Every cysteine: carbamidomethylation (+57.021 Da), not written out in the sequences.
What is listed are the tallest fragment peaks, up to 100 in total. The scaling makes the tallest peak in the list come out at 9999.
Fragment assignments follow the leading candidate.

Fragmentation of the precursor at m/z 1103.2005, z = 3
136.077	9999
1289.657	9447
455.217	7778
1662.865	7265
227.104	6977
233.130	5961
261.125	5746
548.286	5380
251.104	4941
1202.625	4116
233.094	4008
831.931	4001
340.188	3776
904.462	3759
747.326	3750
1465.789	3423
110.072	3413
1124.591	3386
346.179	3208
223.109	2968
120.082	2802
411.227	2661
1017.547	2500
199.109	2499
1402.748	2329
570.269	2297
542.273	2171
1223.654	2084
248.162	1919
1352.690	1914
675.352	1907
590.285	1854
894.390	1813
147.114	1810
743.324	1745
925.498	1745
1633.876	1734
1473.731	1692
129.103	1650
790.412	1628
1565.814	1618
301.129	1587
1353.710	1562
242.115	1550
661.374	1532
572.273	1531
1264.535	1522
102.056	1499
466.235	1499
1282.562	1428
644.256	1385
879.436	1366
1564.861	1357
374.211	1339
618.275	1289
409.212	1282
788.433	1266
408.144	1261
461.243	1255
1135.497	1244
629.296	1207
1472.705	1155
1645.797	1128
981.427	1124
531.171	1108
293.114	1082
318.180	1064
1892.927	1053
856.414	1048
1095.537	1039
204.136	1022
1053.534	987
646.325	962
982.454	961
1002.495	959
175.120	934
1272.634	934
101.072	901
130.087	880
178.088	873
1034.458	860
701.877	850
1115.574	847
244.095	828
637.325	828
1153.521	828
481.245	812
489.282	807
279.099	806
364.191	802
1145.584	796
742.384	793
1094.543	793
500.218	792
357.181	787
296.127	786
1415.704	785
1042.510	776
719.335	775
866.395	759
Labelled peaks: Imm-Q (101.072) | Imm-E (102.056) | Imm-H (110.072) | Imm-F (120.082) | y1-H2O (129.103) | y1-NH3 (130.087) | Imm-Y (136.077) | y1 (147.114) | int(PE-CO) (199.109) | a2 (223.109) | int(PE) (227.104) | b2-H2O (233.094) | int(PY-CO) (233.130) | int(NE) (244.095) | y2 (248.162) | b2 (251.104) | int(PY) (261.125) | int(DY) (279.099) | int(YE) (293.114) | int(HY) (301.129) | int(LPE) (340.188) | b3-H2O (346.179) | int(INE) (357.181) | b3 (364.191) | int(PYI) (374.211) | int(DYE) (408.144) | y3 (411.227) | int(PELD) (455.217) | b4 (461.243) | y4 (548.286) | b5-H2O (572.273) | b5 (590.285) | int(PYISGQ) (646.325) | y5 (661.374) | y12++ (701.877) | int(PELDYE) (747.326) | y6 (790.412) | y14++ (831.931) | y7 (904.462) | y8 (1017.547) | y9 (1145.584) | y10 (1202.625) | y11-NH3 (1272.634) | y11 (1289.657) | y12 (1402.748) | y25++ (1472.705) | y13 (1565.814) | y14 (1662.865) | y16 (1892.927)
Possible identities:
1) YSLPELDYEFSATEPYISGQINEIHYTK, confident
Chemical formula: C152H219N33O50; Precursor error: +5.7 ppm; Matched intensity: 68%; Bond coverage: 19 of 27; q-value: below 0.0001; Protein match: Superoxide dismutase [Mn], mitochondrial (SOD2, O13401); Species: Candida albicans; Neutral mass: 3306.580 Da

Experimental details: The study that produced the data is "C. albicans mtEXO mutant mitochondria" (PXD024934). The sample is from Candida albicans. Isolated mitochondria; filter-aided sample preparation with trypsin digestion on 30 kDa spin filters; LC-MS/MS on an LTQ Orbitrap Elite. Experimental condition: material: isolated mitochondria; extract: FASP trypsin digest. The enzyme used for digestion was trypsin. The mass spectrometer used was LTQ Orbitrap Elite, with HCD as the fragmentation method.